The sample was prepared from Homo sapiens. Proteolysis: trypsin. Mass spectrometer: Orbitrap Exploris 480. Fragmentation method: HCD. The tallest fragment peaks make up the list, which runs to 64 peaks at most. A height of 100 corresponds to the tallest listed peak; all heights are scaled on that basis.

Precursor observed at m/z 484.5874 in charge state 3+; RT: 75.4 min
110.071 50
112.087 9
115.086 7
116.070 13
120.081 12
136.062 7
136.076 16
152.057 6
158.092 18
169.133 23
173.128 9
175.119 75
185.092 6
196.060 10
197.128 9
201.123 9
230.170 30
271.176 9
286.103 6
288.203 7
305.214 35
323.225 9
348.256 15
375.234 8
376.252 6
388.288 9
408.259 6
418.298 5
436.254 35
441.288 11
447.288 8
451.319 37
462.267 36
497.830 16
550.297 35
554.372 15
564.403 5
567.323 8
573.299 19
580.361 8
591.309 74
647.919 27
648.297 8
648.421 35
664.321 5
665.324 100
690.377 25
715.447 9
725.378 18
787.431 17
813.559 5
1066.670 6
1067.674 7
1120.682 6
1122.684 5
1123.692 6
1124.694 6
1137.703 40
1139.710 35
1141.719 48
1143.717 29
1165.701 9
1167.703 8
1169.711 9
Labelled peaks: 112.09 imm R-NH3 | 158.09 y1-NH3 | 175.12 y1 | 271.18 y2-NH3 | 288.20 y2 | 305.21 cleaved tag | 375.23 y3 | 408.26 a1 | 436.25 b1 | 462.27 y4 | 550.30 b2 | 573.30 y5-H2O | 591.31 y5 | 648.30 b3-NH3 | 665.32 b3 | 690.38 y6 | 787.43 y7
What it could be:
1) [+304.2071]-MNDPVESSLR (confidence 99%)
Elemental formula: C54[13C]7H103N15[15N]2O21S
Calculated mass: 1450.7411 Da
Error: -0.5 ppm
Share of listed intensity explained: 43%
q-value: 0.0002
Protein: Ankyrin-3 (ANK3, Q12955)
Residues: 1320-1329
Taxon: Homo sapiens